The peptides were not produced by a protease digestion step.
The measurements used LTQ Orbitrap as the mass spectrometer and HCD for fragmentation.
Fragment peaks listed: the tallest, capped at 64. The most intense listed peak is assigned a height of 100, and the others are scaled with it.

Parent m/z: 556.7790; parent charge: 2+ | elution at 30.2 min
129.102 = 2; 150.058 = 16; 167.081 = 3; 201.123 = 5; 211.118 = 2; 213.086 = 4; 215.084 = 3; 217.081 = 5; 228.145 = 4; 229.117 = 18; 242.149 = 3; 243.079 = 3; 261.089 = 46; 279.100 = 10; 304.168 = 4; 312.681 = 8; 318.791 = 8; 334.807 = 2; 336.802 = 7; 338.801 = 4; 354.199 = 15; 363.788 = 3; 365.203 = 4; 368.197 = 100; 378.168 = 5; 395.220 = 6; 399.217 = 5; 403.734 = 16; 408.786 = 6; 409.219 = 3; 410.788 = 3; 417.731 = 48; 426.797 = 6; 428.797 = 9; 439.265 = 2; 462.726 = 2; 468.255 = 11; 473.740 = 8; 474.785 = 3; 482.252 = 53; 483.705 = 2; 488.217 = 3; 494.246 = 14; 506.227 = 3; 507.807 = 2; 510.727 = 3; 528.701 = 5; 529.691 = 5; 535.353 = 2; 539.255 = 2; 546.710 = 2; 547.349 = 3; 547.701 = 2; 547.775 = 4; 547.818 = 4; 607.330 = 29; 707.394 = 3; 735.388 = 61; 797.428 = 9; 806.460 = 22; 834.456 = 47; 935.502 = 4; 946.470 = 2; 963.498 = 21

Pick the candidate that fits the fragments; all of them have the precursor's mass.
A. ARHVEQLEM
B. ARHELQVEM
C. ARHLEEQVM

Answer: B
The matched b and y ions number 8 for A, 15 for B and 8 for C.

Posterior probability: 99%
Fragment ions: y1 (150.058), internal VE-CO (201.123), b2-NH3 (211.118), b2 (228.145), internal VE (229.117), internal LQ (242.149), y2-H2O (261.089), y2 (279.100), b5^2 (304.168), b3 (365.203), b6^2 (368.197), y3 (378.168), b7-NH3^2 (409.219), b7^2 (417.731), b8-NH3^2 (473.740), b8^2 (482.252), y4-H2O (488.217), b4 (494.246), y4 (506.227), p-H2O^2 (547.775), b5 (607.330), a6 (707.394), b6 (735.388), a7 (806.460), b7 (834.456), a8 (935.502), b8-NH3 (946.470), b8 (963.498)